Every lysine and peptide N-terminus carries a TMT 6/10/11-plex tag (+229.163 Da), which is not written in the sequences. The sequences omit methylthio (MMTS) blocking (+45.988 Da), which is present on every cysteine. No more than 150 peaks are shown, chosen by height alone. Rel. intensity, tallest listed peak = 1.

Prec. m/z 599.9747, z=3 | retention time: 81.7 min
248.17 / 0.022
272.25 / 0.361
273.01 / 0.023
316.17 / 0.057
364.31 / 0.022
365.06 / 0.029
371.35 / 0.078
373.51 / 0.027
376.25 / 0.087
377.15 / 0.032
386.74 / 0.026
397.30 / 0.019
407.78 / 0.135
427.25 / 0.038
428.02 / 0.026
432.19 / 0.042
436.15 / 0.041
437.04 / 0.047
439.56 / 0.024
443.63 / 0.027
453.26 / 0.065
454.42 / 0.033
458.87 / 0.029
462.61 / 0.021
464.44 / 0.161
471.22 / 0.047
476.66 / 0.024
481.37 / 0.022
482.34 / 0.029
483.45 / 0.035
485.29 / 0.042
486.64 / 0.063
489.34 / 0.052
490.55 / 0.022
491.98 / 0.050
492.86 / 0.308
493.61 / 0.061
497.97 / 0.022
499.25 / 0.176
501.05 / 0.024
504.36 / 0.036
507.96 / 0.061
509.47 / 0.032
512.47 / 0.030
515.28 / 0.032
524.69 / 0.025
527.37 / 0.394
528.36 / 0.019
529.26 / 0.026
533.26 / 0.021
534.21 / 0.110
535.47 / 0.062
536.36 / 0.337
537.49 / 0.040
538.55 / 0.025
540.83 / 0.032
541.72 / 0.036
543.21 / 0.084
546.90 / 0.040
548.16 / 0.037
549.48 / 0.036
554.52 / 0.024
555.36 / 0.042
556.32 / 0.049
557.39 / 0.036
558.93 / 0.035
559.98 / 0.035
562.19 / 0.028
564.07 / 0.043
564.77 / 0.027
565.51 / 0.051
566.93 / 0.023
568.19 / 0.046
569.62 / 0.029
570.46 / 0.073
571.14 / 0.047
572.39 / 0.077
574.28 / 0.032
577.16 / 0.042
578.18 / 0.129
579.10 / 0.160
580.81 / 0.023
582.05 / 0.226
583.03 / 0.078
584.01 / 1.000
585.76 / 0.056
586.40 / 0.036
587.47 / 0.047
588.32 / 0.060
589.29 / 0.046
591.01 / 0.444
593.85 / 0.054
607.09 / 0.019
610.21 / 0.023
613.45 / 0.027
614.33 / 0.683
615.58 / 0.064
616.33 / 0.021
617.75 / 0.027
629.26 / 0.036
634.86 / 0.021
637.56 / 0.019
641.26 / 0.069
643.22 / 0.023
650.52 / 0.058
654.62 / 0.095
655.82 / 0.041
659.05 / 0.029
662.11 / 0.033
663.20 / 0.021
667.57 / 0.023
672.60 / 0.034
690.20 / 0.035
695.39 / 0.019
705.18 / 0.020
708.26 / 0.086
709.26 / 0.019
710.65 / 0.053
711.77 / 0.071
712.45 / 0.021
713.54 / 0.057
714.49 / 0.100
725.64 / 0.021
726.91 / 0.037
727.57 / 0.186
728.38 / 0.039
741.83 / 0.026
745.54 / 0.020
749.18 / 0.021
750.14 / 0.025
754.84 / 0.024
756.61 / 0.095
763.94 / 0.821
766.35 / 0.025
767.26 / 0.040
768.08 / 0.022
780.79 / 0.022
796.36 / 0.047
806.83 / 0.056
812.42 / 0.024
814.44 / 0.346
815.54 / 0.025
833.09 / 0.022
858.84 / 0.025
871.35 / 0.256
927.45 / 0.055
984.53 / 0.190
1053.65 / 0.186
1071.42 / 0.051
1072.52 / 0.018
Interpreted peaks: 272.25: y2 +PR, 499.25: y4 +QV, 614.33: y5 +D, 727.57: y6 +I, 814.44: y7 +S, 407.78: y7++, 464.44: y8++ +I, 708.26: b4, 871.35: b5 +Y, 984.53: b6 +I, 492.86: b6++, 1071.42: b7 +S, 536.36: b7++, 714.49: b10++ +IDQ, 763.94: b11++ +V, 527.37: b7-H2O++, 584.01: b8-H2O++, 579.10: a3, 709.26: b4 isotope, 728.38: y6 isotope, 815.54: y7 isotope, 1072.52: b7 isotope
Top candidate: VECTYISIDQVPR
Match confidence: 99%
Competing matches: -
Mods: only the fixed ones
Calculated monoisotopic mass: 1796.9004 Da
Explained intensity: 50%
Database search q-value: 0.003
Protein: Secernin-1 (SCRN1, Q12765)
Residues: 52-64
Neutral mass: 1796.902 Da
Order not shown by the fragments: V1-T4, P12-R13

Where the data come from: Sample origin: Homo sapiens. Proteins were cut into peptides with trypsin. Tandem mass spectra were obtained on Orbitrap Fusion Lumos by means of CID fragmentation. Expect fragment mass errors of up to 0.5 m/z.